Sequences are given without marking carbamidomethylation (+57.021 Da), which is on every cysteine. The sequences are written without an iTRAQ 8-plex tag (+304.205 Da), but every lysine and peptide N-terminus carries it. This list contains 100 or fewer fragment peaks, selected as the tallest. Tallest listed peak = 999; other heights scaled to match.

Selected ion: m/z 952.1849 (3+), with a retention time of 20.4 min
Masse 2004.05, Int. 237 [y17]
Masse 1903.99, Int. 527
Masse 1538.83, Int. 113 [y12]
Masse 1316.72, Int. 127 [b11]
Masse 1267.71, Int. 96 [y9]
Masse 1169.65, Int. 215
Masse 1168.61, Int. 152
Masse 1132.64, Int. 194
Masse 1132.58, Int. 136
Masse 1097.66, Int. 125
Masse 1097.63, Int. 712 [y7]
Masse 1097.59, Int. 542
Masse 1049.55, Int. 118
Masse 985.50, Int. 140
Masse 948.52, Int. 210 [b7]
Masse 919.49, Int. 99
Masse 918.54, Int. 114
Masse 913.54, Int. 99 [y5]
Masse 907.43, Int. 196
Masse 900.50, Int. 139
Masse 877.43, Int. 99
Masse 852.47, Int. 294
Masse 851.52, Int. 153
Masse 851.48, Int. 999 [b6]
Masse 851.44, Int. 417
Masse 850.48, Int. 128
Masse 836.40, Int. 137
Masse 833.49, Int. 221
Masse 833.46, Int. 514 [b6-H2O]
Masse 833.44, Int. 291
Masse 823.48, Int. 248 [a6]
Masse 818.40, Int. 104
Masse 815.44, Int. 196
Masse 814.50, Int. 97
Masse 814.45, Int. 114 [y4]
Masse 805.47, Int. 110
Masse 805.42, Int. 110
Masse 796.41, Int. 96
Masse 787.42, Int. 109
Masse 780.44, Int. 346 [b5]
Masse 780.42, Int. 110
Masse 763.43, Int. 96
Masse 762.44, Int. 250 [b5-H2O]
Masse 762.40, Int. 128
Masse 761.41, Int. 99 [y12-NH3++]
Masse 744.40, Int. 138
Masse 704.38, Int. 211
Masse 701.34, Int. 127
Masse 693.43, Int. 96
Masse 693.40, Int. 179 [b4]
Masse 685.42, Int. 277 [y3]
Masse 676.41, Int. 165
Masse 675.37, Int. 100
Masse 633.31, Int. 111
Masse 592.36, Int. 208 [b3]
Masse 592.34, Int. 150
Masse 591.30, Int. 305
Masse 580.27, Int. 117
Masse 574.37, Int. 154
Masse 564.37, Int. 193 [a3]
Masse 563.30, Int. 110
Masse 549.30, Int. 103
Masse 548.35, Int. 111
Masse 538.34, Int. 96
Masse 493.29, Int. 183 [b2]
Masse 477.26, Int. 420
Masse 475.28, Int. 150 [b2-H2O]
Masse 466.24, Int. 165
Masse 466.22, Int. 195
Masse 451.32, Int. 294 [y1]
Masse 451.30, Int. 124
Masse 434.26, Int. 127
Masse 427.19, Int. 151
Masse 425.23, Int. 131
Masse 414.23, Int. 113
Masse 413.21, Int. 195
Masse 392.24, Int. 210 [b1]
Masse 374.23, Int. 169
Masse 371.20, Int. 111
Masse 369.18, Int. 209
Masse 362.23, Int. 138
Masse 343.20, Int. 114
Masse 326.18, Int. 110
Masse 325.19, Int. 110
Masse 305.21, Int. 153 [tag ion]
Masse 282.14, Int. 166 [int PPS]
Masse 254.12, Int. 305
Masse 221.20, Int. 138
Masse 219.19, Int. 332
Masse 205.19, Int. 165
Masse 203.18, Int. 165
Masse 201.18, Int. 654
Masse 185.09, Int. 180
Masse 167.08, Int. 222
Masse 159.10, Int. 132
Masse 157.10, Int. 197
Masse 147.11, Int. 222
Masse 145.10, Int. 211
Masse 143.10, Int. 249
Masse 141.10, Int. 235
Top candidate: STVTSAPPSPSPSSVAPSVEFSK
Chance of being right: 99%
Also possible: n/a
Modified residues: only the fixed ones
Chemical formula: C112[13C]14H204N30[15N]2O42
Intensity explained: 31%
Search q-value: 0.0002
Observed mass: 2853.533 Da
Residues the ladder does not order: P8-S11, P12-S14, V15-A16, P17-S18, F21-S22

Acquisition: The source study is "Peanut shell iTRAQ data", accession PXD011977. The sample material stems from Arachis hypogaea. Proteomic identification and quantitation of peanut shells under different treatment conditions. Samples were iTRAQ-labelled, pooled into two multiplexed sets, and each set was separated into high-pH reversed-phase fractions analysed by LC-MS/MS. Recorded for this sample: run type: fraction series; material: shell; extract: high-pH reversed-phase peptide fraction; itraq channels: mixed treatment conditions. The protease used was trypsin. Instrument for these spectra: TripleTOF 5600.